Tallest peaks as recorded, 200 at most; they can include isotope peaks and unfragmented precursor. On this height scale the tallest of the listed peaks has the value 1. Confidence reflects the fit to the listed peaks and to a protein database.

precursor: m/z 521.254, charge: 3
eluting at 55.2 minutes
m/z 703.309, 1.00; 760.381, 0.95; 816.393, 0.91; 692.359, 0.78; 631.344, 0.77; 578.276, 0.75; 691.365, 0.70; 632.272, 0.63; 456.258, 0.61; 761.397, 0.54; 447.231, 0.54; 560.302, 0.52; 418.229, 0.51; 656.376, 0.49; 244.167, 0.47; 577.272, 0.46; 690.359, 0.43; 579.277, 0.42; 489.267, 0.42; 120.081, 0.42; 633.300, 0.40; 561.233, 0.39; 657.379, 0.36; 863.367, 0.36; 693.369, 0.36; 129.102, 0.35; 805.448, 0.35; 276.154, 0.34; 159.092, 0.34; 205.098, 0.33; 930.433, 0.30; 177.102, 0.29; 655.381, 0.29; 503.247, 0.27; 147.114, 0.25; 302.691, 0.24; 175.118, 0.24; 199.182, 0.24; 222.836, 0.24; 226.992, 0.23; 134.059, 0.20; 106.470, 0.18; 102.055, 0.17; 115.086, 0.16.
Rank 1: AAM(+15.99)EAAAAVEAAAAAEK - 0.99
Modified residues: oxidation on M3 | Elemental formula: C64H108N18O25S | Calculated mass: 1560.7454 Da | Share of listed intensity explained: 34% | Cleavages seen: 10 of 16 | Protein match: Eukaryotic translation initiation factor 5B (TGME49_214270, S8GDQ5) | Organism: Toxoplasma gondii | Measured neutral mass: 1560.740 Da | Residues the ladder does not order: A1-A6
Assigned peaks: 703.309 [b8], 760.381 [y8], 631.344 [y7], 632.272 [b7], 560.302 [y6], 418.229 [y4], 489.267 [y5], 561.233 [b6], 129.102 [y1-H2O], 276.154 [y2], 147.114 [y1], 102.055 [immonium E], 115.086 [a2]

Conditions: Origin (species): Toxoplasma gondii ME49. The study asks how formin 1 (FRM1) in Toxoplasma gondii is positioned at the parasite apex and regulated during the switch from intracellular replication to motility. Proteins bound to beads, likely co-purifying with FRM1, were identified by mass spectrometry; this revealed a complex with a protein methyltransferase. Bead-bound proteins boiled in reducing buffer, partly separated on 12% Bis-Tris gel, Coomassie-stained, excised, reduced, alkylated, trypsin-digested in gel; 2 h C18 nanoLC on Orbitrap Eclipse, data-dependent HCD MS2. The protease here was trypsin. Source instrument: Orbitrap Eclipse.